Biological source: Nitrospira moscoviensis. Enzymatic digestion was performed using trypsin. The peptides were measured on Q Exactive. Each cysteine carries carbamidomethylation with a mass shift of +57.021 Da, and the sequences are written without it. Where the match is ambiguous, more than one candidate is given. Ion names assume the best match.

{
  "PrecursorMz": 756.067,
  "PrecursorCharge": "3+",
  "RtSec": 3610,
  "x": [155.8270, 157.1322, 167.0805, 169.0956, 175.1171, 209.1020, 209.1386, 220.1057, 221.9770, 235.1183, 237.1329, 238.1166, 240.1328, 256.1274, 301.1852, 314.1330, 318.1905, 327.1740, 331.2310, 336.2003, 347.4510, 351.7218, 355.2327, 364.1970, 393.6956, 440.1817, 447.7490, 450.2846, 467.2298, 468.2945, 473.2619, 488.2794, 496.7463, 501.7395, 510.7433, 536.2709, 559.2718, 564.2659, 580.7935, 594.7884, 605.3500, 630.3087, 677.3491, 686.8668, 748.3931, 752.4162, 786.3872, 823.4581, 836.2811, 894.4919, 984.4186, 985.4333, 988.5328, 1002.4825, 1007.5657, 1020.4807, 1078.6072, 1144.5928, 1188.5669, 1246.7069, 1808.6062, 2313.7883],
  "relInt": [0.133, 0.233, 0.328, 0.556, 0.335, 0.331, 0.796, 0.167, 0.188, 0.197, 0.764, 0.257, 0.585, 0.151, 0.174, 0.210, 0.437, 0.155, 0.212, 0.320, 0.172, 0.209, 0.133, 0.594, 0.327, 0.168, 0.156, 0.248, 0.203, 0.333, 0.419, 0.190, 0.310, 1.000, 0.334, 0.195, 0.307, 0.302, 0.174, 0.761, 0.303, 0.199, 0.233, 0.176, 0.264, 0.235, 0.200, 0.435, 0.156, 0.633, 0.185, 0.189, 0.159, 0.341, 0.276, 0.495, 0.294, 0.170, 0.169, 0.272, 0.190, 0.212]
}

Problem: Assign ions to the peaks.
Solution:
* 169.0956 = internal PA
* 209.1020 = internal HA
* 209.1386 = a2
* 235.1183 = internal HP
* 237.1329 = b2
* 238.1166 = internal SPA-H2O
* 240.1328 = internal PAA
* 256.1274 = internal SPA
* 314.1330 = internal PTD
* 318.1905 = b3-H2O
* 327.1740 = b6-H2O 2+
* 331.2310 = y3
* 336.2003 = b3
* 393.6956 = b7 2+
* 447.7490 = y8 2+
* 467.2298 = b8 2+
* 468.2945 = y4
* 473.2619 = b4
* 501.7395 = b9-H2O 2+
* 510.7433 = b9 2+
* 559.2718 = b10 2+
* 594.7884 = b11 2+
* 605.3500 = y5
* 630.3087 = b12 2+
* 752.4162 = y6
* 786.3872 = b7
* 823.4581 = y7
* 894.4919 = y8
* 1002.4825 = b9-H2O
* 1007.5657 = y9
* 1020.4807 = b9
* 1078.6072 = y10
* 1188.5669 = b11
* 1246.7069 = y12

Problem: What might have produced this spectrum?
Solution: {"HVVHPTDFSPAALAAFHHALK": "99%"}